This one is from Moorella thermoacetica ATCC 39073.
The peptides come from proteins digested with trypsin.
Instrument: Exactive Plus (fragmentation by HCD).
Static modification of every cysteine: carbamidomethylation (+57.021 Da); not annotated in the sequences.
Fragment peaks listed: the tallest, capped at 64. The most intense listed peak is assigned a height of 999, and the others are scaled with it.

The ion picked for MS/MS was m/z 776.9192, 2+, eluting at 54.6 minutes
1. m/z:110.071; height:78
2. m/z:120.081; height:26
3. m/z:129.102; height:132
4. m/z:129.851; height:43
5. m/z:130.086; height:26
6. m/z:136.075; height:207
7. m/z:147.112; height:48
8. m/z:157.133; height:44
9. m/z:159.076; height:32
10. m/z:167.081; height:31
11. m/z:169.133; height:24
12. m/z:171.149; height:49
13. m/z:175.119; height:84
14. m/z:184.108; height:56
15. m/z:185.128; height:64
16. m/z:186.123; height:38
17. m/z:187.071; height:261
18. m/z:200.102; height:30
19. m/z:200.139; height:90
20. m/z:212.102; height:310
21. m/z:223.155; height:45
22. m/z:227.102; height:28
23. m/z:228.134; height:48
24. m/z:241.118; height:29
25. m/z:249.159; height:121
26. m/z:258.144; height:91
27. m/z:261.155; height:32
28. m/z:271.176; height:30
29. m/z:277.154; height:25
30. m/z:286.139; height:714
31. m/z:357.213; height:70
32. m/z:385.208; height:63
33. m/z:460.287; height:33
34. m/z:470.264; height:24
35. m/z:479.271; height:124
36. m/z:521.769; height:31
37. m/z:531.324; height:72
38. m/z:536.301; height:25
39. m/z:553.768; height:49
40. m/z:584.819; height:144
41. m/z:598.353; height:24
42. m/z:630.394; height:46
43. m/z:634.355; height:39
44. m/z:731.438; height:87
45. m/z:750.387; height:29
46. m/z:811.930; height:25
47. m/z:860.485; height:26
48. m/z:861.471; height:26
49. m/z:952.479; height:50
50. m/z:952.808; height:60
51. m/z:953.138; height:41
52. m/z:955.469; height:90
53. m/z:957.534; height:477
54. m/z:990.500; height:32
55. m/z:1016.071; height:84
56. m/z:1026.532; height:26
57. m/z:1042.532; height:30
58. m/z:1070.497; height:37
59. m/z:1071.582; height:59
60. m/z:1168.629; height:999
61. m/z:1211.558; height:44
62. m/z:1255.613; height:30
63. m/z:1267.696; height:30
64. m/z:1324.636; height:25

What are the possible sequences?
* GEVVPNPETVATAIR 99%

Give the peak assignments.
y1 = 175.119, y4 = 460.287, y5 = 531.324, y6 = 630.394, y7 = 731.438, y8 = 860.485, y9 = 957.534, y9^2 = 479.271, y10 = 1071.582, y11 = 1168.629, y11^2 = 584.819, y12 = 1267.696, y12^2 = 634.355, b2 = 187.071, b3 = 286.139, b4 = 385.208, y2-17 = 271.176, y9-18^2 = 470.264, a2 = 159.076, a3 = 258.144, a4 = 357.213, int AI-28 = 157.133, int PN-28 = 184.108, int AI = 185.128, int PN = 212.102, int PE = 227.102

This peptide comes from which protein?
Threonine synthase (Moth_1306, Q2RIX0), residues 227 to 241 (other genes whose proteins hold it: 1).